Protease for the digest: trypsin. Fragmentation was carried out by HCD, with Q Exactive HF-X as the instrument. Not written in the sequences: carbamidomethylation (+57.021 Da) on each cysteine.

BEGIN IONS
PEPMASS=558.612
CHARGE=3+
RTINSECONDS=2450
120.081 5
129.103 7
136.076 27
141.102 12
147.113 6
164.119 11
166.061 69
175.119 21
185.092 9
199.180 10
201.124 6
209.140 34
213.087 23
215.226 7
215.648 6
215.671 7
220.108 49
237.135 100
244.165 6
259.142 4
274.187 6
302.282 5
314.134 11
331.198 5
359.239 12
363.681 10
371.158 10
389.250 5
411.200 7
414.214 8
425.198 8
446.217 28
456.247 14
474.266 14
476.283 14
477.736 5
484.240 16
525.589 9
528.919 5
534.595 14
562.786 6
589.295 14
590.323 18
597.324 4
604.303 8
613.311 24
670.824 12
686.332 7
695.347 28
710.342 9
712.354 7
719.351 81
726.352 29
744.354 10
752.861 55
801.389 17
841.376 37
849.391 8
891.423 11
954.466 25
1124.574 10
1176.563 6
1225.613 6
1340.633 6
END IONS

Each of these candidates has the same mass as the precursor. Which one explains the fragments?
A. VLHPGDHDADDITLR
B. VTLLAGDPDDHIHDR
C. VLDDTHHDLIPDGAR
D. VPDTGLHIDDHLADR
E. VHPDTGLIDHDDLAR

The answer is VHPDTGLIDHDDLAR, option E. The number of matched b and y ions is 2 for A, 2 for B, 2 for C, 7 for D and 17 for E.

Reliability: confident
Assignments: 175.119: y1; 359.239: y3; 474.266: y4; 589.295: y5; 726.352: y6; 363.681: y6²⁺; 841.376: y7; 954.466: y8; 477.736: y8²⁺; 1124.574: y10; 562.786: y10²⁺; 1225.613: y11; 613.311: y11²⁺; 1340.633: y12; 670.824: y12²⁺; 719.351: y13²⁺; 525.589: y14³⁺; 237.135: b2; 604.303: y11-H2O²⁺; 710.342: y13-H2O²⁺; 209.140: a2; 185.092: int(PD-CO); 213.087: int(PD); 314.134: int(PDT); 371.158: int(PDTG); 484.240: int(PDTGL); 597.324: int(PDTGLI)